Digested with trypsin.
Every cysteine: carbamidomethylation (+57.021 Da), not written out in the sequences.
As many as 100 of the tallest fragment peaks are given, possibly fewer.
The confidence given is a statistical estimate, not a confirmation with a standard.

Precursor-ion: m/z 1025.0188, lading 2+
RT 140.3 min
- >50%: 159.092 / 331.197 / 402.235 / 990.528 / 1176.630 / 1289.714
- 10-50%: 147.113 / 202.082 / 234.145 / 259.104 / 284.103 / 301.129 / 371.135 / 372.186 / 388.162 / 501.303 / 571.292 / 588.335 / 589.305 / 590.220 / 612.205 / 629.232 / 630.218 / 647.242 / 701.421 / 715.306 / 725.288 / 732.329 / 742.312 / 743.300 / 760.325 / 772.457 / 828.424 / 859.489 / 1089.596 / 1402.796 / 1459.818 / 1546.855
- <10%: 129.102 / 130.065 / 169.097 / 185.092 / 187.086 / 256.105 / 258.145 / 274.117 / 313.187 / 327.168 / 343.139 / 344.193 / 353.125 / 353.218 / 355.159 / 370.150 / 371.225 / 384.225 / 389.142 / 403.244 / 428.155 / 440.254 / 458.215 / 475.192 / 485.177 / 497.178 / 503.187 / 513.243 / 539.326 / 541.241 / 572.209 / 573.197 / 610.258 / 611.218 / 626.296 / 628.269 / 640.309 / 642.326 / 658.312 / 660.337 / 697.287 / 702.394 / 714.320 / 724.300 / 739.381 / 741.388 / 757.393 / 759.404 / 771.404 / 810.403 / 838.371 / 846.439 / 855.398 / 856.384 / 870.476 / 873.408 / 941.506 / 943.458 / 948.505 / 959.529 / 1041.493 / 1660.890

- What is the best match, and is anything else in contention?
  #1 DSWNSGIISVMSALSVAPSK	0.99

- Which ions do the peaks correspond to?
  331.197: y3
1176.630: y12
1289.714: y13
402.235: y4
159.092: imm W
990.528: y10
588.335: y6
371.135: b3-H2O
859.489: y9
1459.818: y15
1089.596: y11
301.129: internal WN
743.300: b7-NH3
760.325: b7
202.082: internal NS
629.232: b6-H2O
1546.855: y16
742.312: b7-H2O
647.242: b6
701.421: y7
590.220: b5
234.145: y2
501.303: y5
630.218: b6-NH3
772.457: y8
1402.796: y14
372.186: internal NSGI
388.162: internal SWN
147.113: y1
259.104: internal NSG
732.329: a7
274.117: internal SW
389.142: b3
503.187: b4
313.187: y3-H2O
572.209: b5-H2O
129.102: y1-H2O
1660.890: y17
384.225: y4-H2O
856.384: b8-NH3
485.177: b4-H2O
873.408: b8
855.398: b8-H2O
258.145: internal SGI
475.192: a4
573.197: b5-NH3
169.097: internal AP
1041.493: b10-H2O
370.150: internal SWN-H2O
185.092: internal PS

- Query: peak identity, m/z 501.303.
  That's y5 at m/z 501.303, in other words the last 5 residues (VAPSK), charge 1+.

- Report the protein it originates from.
  MICOS complex subunit MIC13 (Micos13, Q8R404), residues 83 to 102.